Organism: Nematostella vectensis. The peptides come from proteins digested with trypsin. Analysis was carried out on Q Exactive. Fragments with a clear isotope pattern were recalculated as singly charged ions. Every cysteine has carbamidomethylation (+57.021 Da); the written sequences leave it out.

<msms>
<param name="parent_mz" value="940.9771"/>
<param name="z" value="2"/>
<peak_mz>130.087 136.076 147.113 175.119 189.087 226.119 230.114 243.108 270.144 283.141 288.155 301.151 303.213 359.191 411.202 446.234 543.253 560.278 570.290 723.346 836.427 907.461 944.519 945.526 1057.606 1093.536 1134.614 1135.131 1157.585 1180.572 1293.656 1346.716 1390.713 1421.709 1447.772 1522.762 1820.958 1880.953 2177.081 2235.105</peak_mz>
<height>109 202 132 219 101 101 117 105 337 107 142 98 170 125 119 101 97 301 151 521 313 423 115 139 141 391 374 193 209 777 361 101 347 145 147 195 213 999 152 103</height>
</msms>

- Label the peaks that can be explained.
  y1 +K: 147.113
y4 +QGN: 446.234
y5 +N: 560.278
y6 +Y: 723.346
y7 +L: 836.427
y8 +A: 907.461
y9 +W: 1093.536
y10 +S: 1180.572
y11 +L: 1293.656
y12 +Q: 1421.709
y13 +T: 1522.762
b2 +ST: 189.087
b3 +V: 288.155
b4 +A: 359.191
y1-NH3: 130.087
y3-NH3: 301.151
y5-NH3: 543.253
b3-H2O: 270.144
b6-H2O: 570.290
precursor: 1880.953
int TQ: 230.114
int NQ: 243.108
imm Y: 136.076

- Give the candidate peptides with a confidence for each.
  STVATQLSWALYNQGNK
Match probability: 99%

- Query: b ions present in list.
  b2, b3 and b4.

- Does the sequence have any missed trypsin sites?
  The peptide contains none.

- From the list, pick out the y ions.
  y1, y4, y5, y6, y7, y8, y9, y10, y11, y12 and y13.